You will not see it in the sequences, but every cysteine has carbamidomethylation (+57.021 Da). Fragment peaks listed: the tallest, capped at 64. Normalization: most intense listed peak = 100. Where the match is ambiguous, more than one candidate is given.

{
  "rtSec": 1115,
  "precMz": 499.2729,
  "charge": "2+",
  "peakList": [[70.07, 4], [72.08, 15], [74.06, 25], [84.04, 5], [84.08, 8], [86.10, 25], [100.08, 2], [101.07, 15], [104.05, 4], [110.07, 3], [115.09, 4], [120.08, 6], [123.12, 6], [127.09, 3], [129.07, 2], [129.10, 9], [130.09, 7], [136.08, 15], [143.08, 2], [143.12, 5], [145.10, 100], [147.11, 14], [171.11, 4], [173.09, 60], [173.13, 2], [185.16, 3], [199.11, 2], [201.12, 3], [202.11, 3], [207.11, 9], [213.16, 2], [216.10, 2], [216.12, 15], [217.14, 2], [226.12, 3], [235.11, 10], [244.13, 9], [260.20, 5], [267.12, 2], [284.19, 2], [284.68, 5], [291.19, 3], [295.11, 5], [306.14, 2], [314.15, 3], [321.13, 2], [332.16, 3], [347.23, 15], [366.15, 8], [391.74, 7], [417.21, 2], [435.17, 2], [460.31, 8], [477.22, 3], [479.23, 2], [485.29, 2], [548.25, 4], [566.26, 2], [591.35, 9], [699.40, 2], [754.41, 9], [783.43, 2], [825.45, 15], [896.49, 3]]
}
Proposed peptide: TAAYMISIK (0.99)
Theoretical neutral mass: 996.5314 Da | Error: -0.2 ppm | Share of listed intensity explained: 75% | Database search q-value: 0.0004 | Protein match: Glutamate dehydrogenase (COPRO5265_0158, B5Y6Y1) | Protein positions: 396-404 | Taxon: Coprothermobacter proteolyticus | Measured neutral mass: 996.531 Da | Order not fixed by the main ion series: none
Identified fragments:
mz,ion
74.06,a1
84.08,immonium K-NH3
86.10,immonium L/I
104.05,immonium M
115.09,int AA-CO
129.10,y1-H2O
130.09,y1-NH3
136.08,immonium Y
143.08,int AA
145.10,a2
147.11,y1
173.09,b2
173.13,int IS-CO
201.12,int IS
207.11,int AY-CO
226.12,b3-H2O
235.11,int AY
244.13,b3
260.20,y2
267.12,int YM-CO
295.11,int YM
306.14,int AAY
314.15,int MIS-H2O
332.16,int MIS
347.23,y3
366.15,int AYM
460.31,y4
479.23,int AYMI
591.35,y5
754.41,y6
825.45,y7
896.49,y8

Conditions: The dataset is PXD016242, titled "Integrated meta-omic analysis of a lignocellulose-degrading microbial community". Sample conditions: organism: SEM1b microbial consortium (Ruminiclostridium thermocellum, Coprothermobacter proteolyticus, Methanothermobacter thermautotrophicus and others); material: cells from culture; medium: spruce cellulose medium; time: 18 h. Protein cleavage by trypsin. Note that the data were acquired on Q Exactive with HCD fragmentation.